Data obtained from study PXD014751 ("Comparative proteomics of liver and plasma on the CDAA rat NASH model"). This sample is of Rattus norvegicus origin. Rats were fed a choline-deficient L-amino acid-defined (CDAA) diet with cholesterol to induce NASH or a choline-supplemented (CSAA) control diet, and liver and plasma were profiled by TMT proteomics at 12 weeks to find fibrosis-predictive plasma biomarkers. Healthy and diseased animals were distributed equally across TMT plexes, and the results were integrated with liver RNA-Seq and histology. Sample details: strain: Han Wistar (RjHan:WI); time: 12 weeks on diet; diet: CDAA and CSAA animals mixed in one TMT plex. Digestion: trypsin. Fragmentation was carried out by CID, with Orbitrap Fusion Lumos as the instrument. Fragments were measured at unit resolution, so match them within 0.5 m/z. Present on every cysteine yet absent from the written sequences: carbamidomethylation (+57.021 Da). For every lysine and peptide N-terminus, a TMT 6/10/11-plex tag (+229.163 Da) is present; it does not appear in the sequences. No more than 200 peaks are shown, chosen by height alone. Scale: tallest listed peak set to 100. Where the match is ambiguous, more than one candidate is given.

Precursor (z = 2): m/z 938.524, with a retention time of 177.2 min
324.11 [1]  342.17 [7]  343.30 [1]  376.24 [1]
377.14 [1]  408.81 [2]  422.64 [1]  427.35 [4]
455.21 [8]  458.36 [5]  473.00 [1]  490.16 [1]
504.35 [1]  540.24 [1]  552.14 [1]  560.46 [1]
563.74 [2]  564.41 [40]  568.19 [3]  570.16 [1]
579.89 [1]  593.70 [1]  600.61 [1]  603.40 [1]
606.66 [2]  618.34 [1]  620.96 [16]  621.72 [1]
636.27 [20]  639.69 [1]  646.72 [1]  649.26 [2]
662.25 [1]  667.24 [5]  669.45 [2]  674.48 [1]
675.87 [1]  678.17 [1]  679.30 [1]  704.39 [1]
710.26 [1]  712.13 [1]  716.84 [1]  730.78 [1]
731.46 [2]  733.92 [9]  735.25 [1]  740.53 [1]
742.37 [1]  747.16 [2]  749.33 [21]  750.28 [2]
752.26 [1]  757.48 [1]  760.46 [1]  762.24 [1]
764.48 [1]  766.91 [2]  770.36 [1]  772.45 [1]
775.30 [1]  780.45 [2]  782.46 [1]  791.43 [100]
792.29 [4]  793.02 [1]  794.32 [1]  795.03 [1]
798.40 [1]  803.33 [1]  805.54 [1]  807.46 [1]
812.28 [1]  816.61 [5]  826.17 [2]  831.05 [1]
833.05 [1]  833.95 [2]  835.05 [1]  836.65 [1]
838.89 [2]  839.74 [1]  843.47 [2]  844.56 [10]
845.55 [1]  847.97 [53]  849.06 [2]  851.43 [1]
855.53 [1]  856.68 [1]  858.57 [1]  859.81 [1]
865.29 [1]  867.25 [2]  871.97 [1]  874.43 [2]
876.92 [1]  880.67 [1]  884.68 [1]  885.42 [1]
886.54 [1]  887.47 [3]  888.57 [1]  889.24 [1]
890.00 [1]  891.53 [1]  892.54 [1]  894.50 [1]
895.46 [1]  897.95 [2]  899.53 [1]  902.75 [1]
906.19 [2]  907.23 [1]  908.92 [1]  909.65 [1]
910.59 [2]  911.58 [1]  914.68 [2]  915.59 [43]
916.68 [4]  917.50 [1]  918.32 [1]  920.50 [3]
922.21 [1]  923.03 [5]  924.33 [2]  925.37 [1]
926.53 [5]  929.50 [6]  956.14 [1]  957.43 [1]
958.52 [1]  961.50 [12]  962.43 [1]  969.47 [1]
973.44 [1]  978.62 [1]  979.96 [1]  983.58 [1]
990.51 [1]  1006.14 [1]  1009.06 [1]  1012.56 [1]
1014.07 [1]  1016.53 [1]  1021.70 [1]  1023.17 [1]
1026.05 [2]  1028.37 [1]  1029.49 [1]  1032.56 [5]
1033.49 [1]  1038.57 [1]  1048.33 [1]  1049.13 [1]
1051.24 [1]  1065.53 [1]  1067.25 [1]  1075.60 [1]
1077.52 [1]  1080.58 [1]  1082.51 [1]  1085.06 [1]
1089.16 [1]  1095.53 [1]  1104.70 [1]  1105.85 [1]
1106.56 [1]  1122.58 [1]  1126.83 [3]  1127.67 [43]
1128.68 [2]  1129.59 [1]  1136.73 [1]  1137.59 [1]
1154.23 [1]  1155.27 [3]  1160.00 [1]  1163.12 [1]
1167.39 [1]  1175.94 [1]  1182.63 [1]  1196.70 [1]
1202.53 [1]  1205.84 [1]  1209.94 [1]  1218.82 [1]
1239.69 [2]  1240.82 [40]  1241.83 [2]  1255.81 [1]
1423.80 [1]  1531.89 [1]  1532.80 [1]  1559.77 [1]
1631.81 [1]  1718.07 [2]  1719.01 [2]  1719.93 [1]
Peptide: SKGLAPDLPEDLY
Probability correct: 0.99
Mods: only the fixed ones | Chemical formula: C80[13C]8H140N16[15N]2O26 | Theoretical neutral mass: 1875.0395 Da | Backbone bonds with an ion: 9 of 12
Fragment annotation: 564.41 is b7²⁺, 620.96 is b8²⁺, 636.27 is y5, 731.46 is b3, 733.92 is b10²⁺, 749.33 is y6, 750.28 is y6 13C, 780.45 is y12²⁺, 791.43 is b11²⁺, 816.61 is a4, 844.56 is b4, 845.55 is b4 13C, 847.97 is b12²⁺, 887.47 is a5, 915.59 is b5, 916.68 is b5 13C, 929.50 is precursor-H2O²⁺, 961.50 is y8, 962.43 is y8 13C, 1032.56 is y9, 1033.49 is y9 13C, 1127.67 is b7, 1128.68 is b7 13C, 1240.82 is b8, 1241.83 is b8 13C